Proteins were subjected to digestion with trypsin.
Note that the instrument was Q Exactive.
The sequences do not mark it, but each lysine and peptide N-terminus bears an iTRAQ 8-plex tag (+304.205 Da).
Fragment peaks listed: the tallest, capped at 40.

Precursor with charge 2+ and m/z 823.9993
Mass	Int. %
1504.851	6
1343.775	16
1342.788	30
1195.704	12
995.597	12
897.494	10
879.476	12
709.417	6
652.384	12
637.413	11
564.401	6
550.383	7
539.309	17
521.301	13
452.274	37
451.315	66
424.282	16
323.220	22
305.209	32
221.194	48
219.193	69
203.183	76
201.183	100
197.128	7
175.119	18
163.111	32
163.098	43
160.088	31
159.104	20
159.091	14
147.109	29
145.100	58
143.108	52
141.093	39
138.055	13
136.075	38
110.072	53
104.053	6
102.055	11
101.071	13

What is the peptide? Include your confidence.
FSLGSTISVK (0.99)

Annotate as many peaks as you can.
451.315 [y(1)], 452.274 [b(1)], 305.209 [tag ion], 539.309 [b(2)], 424.282 [a(1)], 521.301 [b(2)-H2O], 995.597 [y(7)], 1195.704 [y(9)], 879.476 [b(6)-H2O], 637.413 [y(3)], 897.494 [b(6)], 550.383 [y(2)], 709.417 [b(4)]